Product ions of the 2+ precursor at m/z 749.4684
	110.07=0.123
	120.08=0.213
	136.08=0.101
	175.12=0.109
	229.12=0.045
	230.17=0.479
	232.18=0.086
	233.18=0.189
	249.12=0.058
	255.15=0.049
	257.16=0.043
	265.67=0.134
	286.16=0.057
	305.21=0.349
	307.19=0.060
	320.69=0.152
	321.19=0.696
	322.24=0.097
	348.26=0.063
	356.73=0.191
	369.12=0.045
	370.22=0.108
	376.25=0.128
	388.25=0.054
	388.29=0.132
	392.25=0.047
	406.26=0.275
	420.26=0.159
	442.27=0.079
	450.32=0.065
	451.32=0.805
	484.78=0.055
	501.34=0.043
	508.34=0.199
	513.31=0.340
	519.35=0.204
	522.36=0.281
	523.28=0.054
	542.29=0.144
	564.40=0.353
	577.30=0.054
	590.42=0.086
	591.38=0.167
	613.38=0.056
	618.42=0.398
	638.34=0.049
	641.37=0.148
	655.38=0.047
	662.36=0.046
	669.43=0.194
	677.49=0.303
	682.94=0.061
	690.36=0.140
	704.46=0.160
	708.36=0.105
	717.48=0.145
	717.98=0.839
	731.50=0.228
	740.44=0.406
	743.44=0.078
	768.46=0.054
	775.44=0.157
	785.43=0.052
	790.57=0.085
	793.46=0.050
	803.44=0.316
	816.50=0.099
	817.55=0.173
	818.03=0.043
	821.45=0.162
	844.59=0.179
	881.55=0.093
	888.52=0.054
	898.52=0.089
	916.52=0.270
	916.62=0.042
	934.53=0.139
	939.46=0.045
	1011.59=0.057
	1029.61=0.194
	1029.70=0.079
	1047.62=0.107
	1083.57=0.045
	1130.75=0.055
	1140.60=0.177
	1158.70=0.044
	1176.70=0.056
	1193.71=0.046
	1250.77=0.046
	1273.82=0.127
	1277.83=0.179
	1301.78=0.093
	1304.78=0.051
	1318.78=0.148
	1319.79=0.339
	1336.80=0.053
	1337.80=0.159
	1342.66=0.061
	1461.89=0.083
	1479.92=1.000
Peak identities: y1 (451.32), y2 (564.40), y3 (677.49), y4 (790.57), b1 (523.28), b3 (708.36), b4 (821.45), b5 (934.53), b6 (1047.62), b3-H2O (690.36), b4-H2O (803.44), b5-H2O (916.52), b6-H2O (1029.61), a4 (793.46), cleaved tag (305.21)
Candidate: [+304.2071]-W[+31.9898]GQIILK[+304.2071], 90%
Modified residues: a TMTpro tag on the N-terminus, dioxidation on W1 and a TMTpro tag on K7
Calculated monoisotopic mass: 1496.9212 Da
Error: +0.7 ppm
Intensity explained: 22%
Bonds covered: 5 of 6
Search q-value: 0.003
Species: Mus musculus
Measured neutral mass: 1496.922 Da
Order not shown by the fragments: G2-Q3

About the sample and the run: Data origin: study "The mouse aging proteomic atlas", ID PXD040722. The sample originates from Mus musculus. Conditions of this sample: strain: C57BL/6J; genotype: wild type; mixed in run: ages 6, 15, 24 and 30 months. Digestion: trypsin. Spectra were acquired on Orbitrap Fusion Lumos.